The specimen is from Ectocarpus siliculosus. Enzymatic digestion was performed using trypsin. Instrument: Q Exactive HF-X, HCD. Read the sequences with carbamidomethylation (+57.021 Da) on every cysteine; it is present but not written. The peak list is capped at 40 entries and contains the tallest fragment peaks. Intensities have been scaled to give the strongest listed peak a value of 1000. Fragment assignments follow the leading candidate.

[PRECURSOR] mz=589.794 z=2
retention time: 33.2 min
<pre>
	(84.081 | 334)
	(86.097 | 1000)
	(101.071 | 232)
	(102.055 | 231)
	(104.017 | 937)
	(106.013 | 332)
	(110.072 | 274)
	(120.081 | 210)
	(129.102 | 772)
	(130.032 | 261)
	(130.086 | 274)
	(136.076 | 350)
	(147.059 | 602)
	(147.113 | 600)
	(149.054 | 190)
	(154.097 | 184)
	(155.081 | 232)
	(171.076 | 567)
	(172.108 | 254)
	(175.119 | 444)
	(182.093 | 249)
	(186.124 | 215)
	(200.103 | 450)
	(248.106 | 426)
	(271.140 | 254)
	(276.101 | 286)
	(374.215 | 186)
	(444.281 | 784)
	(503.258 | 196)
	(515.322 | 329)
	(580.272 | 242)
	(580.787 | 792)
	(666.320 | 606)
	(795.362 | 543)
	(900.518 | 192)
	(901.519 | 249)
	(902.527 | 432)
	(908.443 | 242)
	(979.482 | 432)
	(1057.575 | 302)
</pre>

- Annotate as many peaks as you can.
  175.119 [y1 +R], 374.215 [y3 +AQ], 503.258 [y4 +E], 666.320 [y5 +Y], 795.362 [y6 +E], 908.443 [y7 +L], 979.482 [y8 +A], 200.103 [b2 +QA], 271.140 [b3 +A], 182.093 [b2-18], 101.071 [a1], 172.108 [a2], 580.787 [precursor-18^2+], 86.097 [imm L/I], 102.055 [imm E], 136.076 [imm Y]

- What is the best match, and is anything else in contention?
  {"QAALEYEAQR": 0.99}

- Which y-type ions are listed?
  y1, y3, y4, y5, y6, y7 and y8.